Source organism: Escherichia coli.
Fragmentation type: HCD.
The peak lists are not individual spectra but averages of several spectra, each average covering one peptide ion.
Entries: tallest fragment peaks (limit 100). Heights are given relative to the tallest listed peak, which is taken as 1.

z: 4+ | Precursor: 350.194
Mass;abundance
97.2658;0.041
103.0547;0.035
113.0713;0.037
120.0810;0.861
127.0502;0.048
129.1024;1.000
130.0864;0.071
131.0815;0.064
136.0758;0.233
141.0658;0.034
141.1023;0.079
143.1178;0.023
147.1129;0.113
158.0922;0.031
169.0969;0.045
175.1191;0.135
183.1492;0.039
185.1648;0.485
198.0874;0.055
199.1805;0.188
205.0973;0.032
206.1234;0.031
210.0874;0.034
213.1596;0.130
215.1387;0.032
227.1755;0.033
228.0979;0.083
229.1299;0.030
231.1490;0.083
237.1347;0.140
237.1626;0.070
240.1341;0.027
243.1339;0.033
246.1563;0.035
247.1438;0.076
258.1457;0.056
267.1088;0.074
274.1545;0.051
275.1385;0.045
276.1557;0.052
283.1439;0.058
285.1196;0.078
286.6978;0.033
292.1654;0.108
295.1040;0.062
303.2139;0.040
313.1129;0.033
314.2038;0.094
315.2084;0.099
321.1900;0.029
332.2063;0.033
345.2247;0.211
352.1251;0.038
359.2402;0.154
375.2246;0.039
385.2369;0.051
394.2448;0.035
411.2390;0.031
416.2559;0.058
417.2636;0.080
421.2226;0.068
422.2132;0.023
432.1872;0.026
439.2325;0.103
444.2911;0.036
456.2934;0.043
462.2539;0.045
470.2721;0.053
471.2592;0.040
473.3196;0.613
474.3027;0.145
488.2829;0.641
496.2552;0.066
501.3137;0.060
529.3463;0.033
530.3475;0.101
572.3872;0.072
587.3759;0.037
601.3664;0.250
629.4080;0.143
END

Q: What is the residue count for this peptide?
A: The peptide is 13 residues long.

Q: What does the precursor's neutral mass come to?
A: 1396.747 Da, found by subtracting 1.00728 from the m/z and multiplying the difference by 4.

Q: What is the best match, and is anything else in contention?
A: KYFGDGTGVGLRK
Reliability: 99%
Lower-ranked matches: none close

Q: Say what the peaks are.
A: 120.0810 imm F | 129.1024 y1-H2O | 130.0864 y1-NH3 | 136.0758 imm Y | 147.1129 y1 | 237.1626 y4++ | 240.1341 internal-TGV-H2O | 258.1457 internal-TGV | 274.1545 b2-H2O | 275.1385 b2-NH3 | 286.6978 y5++ | 292.1654 b2 | 303.2139 y2 | 315.2084 y6++ | 385.2369 y8-H2O++ | 394.2448 y8++ | 411.2390 a3 | 421.2226 b3-H2O | 439.2325 b3 | 456.2934 y4-NH3 | 471.2592 y10-H2O++ | 473.3196 y4 | 496.2552 b4 | 572.3872 y5 | 629.4080 y6

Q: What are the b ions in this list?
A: b2, b3 and b4.